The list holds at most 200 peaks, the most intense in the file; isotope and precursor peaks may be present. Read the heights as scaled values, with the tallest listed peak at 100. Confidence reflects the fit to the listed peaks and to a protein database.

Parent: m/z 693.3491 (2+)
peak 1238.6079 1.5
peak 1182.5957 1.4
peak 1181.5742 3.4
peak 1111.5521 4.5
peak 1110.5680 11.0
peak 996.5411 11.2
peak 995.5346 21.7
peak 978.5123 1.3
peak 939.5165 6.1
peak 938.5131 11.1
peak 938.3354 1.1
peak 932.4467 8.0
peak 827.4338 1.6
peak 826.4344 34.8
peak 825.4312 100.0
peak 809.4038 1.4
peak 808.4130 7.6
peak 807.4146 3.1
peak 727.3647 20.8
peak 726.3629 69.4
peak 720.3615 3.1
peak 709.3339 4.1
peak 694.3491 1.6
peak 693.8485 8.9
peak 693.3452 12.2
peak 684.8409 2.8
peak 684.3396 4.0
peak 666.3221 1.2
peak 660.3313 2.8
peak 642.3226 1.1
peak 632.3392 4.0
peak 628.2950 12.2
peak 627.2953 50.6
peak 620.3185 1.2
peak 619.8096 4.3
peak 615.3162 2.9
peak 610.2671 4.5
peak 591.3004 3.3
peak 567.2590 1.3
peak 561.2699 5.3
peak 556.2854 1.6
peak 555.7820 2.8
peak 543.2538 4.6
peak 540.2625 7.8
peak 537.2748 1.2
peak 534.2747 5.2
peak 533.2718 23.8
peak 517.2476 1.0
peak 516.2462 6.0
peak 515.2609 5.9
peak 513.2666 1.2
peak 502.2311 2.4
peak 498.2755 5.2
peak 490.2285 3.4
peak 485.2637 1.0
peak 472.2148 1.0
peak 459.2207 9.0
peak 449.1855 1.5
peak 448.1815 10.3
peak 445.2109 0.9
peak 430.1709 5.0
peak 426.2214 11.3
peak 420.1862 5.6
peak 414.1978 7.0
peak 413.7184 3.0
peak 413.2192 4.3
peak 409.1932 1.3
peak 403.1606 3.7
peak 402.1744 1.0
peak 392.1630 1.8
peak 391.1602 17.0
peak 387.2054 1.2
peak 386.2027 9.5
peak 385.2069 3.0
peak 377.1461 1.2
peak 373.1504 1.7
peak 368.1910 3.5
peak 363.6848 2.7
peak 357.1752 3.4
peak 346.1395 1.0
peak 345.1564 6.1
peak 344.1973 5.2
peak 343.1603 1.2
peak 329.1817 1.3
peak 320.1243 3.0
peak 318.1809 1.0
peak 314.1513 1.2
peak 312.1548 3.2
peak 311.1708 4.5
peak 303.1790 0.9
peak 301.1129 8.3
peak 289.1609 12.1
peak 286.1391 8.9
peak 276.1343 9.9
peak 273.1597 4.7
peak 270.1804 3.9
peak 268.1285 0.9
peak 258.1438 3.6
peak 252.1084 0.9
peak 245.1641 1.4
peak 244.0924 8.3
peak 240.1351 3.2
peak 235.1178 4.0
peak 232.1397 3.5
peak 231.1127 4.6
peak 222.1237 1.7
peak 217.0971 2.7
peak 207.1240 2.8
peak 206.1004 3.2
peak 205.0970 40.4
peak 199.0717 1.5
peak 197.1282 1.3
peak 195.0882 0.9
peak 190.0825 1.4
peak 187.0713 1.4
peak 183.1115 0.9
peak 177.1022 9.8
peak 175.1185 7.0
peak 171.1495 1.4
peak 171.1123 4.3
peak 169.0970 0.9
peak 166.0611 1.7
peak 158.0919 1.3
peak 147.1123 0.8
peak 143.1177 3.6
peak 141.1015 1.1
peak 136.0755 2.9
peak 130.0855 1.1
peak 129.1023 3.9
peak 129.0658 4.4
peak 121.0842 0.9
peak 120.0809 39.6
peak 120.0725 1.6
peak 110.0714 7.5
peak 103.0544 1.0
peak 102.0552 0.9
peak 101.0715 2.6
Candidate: FGADGIVVSNHGGR
Confidence: 0.99
Modifications: none
Monoisotopic mass: 1384.6848 Da
Precursor error: -0.8 ppm
Bond coverage: 13 of 13
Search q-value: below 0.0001
Assigned peaks:
| m/z | ion |
|---|---|
| 101.0715 | internal GA-CO |
| 110.0714 | imm(H) |
| 120.0809 | imm(F) |
| 121.0842 | imm(F) 13C |
| 129.0658 | internal GA |
| 143.1177 | internal GI-CO |
| 158.0919 | y1-NH3 |
| 171.1123 | internal GI |
| 175.1185 | y1 |
| 177.1022 | a2 |
| 187.0713 | internal AD |
| 195.0882 | internal HG |
| 205.0970 | b2 |
| 206.1004 | b2 13C |
| 232.1397 | y2 |
| 244.0924 | internal GAD |
| 252.1084 | internal NH |
| 270.1804 | internal GIV |
| 276.1343 | b3 |
| 286.1391 | internal DGI |
| 289.1609 | y3 |
| 301.1129 | internal GADG |
| 357.1752 | internal ADGI |
| 363.6848 | y7²⁺ |
| 373.1504 | b4-H2O |
| 385.2069 | internal DGIV |
| 391.1602 | b4 |
| 392.1630 | b4 13C |
| 409.1932 | y4-NH3 |
| 413.2192 | y8²⁺ |
| 413.7184 | y8²⁺ 13C |
| 420.1862 | a5 |
| 426.2214 | y4 |
| 430.1709 | b5-H2O |
| 448.1815 | b5 |
| 449.1855 | b5 13C |
| 498.2755 | y10²⁺ |
| 533.2718 | a6 |
| 534.2747 | a6 13C |
| 540.2625 | y5 |
| 543.2538 | b6-H2O |
| 555.7820 | y11²⁺ |
| 556.2854 | y11²⁺ 13C |
| 561.2699 | b6 |
| 591.3004 | y12²⁺ |
| 610.2671 | y6-NH3 |
| 619.8096 | y13²⁺ |
| 627.2953 | y6 |
| 628.2950 | y6 13C |
| 632.3392 | a7 |
| 642.3226 | b7-H2O |
| 660.3313 | b7 |
| 684.3396 | parent-H2O²⁺ |
| 684.8409 | parent-H2O²⁺ 13C |
| 693.3452 | parent²⁺ |
| 693.8485 | parent²⁺ 13C |
| 694.3491 | parent²⁺ 13C2 |
| 709.3339 | y7-NH3 |
| 726.3629 | y7 |
| 727.3647 | y7 13C |
| 807.4146 | y8-H2O |
| 825.4312 | y8 |
| 826.4344 | y8 13C |
| 827.4338 | y8 13C2 |
| 938.5131 | y9 |
| 939.5165 | y9 13C |
| 978.5123 | y10-NH3 |
| 995.5346 | y10 |
| 996.5411 | y10 13C |
| 1110.5680 | y11 |

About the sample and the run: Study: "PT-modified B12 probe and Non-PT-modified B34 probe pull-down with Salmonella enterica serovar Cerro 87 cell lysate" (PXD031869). Taxonomy: Salmonella enterica subsp. enterica serovar Cerro. The enzyme used for digestion was trypsin. Measurements were performed with Q Exactive as the instrument.